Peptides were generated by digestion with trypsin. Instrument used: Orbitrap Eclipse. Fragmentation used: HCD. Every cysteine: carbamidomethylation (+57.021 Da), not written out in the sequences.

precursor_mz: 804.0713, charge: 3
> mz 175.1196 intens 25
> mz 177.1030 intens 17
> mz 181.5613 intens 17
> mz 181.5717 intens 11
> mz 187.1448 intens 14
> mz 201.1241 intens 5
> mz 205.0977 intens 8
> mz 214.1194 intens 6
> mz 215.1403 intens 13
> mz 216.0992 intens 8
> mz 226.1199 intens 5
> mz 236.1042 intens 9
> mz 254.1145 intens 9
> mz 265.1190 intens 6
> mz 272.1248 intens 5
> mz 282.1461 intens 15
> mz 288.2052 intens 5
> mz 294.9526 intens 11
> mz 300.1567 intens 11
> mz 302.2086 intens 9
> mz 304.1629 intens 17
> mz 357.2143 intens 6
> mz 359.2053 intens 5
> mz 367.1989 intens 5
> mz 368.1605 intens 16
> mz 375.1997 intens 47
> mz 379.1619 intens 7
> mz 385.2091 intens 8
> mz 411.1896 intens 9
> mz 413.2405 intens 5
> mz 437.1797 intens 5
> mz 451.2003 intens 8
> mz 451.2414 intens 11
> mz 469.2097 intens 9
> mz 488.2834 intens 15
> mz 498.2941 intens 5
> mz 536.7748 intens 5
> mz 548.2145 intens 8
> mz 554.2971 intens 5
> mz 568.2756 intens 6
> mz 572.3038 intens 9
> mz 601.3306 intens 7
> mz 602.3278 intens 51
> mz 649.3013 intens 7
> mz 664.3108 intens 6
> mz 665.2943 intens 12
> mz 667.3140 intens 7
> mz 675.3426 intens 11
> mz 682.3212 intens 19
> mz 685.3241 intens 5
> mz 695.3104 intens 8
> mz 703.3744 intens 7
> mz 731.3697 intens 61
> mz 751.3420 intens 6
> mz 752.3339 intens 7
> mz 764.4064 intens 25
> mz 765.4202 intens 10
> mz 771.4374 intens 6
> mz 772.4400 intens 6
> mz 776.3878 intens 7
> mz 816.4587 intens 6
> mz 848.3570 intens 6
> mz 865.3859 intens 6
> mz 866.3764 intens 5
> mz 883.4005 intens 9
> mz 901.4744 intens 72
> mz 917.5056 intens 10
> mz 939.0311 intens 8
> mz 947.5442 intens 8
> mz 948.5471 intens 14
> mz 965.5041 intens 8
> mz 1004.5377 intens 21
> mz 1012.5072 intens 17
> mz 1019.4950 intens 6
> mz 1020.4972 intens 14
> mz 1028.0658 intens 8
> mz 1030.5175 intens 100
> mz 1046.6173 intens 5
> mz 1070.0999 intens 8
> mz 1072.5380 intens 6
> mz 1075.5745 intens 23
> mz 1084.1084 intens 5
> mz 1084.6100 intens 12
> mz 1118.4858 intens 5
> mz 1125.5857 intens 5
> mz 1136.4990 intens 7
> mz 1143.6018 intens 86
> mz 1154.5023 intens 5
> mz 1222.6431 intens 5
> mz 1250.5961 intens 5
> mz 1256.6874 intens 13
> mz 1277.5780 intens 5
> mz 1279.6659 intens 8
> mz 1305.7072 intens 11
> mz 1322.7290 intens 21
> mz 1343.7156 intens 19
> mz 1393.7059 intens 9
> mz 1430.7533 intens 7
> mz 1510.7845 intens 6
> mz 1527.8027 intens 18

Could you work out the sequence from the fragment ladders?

Precursor m/z 804.0713 at 3+ works out to 2409.192 Da neutral mass.

For the y series, read from the C-terminus and start from water plus a proton (19.018):
y1 175.1196: +156.1018 = R
y2 304.1629: +129.0433 = E
y3 375.1997: +71.0368 = A
y4 488.2834: +113.0837 = L/I
y5 602.3278: +114.0444 = N
y6 731.3697: +129.0419 = E
y? 901.4744: +170.1047 = possibly A + V, or G + L/I (order not shown)
y? 1030.5175: +129.0431 = E
y? 1143.6018: +113.0843 = L/I
y? 1256.6874: +113.0856 = L/I
y? 1343.7156: +87.0282 = S
y? 1430.7533: +87.0377 = S
y? 1527.8027: +97.0494 = P
Subtracting the last y ion from MH+: 882.40 = an unread stretch

b ions in order from the N-terminus, measured from a proton (1.007):
b2 205.0977: +204.0904 = possibly F + G (order not shown)
b3 368.1605: +163.0628 = Y
b4 469.2097: +101.0492 = T
b6 682.3212: +213.1115 = possibly G + R, or N + V (order not shown)
b8 883.4005: +201.0793 = possibly N + S (order not shown)

So far the sequence reads [204.0904 Da]YT[213.1115 Da][201.0793 Da]PSSLLE[170.1047 Da]ENLAER, with masses in place of the unread parts. Any L could be I.

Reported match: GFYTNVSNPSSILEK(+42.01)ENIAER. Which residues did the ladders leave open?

204.0904 = GF (calculated 204.090)
213.1115 = NV (calculated 213.111)
201.0793 = SN (calculated 201.075)
170.1047 = K(+42.01) (calculated 170.106)
The whole peptide comes to 2409.181 Da, against 2409.192 measured.

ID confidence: confident, 99%
Annotation: 175.1196 y1, 177.1030 a2, 201.1241 SI internal, 205.0977 b2, 214.1194 NV internal, 216.0992 TN internal, 254.1145 PSS-H2O internal, 265.1190 YT internal, 272.1248 PSS internal, 282.1461 EK(+42.01)-H2O internal, 300.1567 EK(+42.01) internal, 304.1629 y2, 368.1605 b3, 375.1997 y3, 379.1619 YTN internal, 385.2091 PSSI internal, 413.2405 LEK(+42.01) internal, 451.2003 b4-H2O, 451.2414 y7^2, 469.2097 b4, 488.2834 y4, 498.2941 PSSIL internal, 572.3038 y9^2, 602.3278 y5, 664.3108 b6-H2O, 665.2943 b6-NH3, 682.3212 b6, 731.3697 y6, 751.3420 b7-H2O, 752.3339 b7-NH3, 764.4064 y13^2, 865.3859 b8-H2O, 866.3764 b8-NH3, 883.4005 b8, 901.4744 y7, 1012.5072 y8-H2O, 1030.5175 y8, 1125.5857 y9-H2O, 1136.4990 b11-H2O, 1143.6018 y9, 1256.6874 y10, 1343.7156 y11, 1430.7533 y12, 1510.7845 y13-NH3, 1527.8027 y13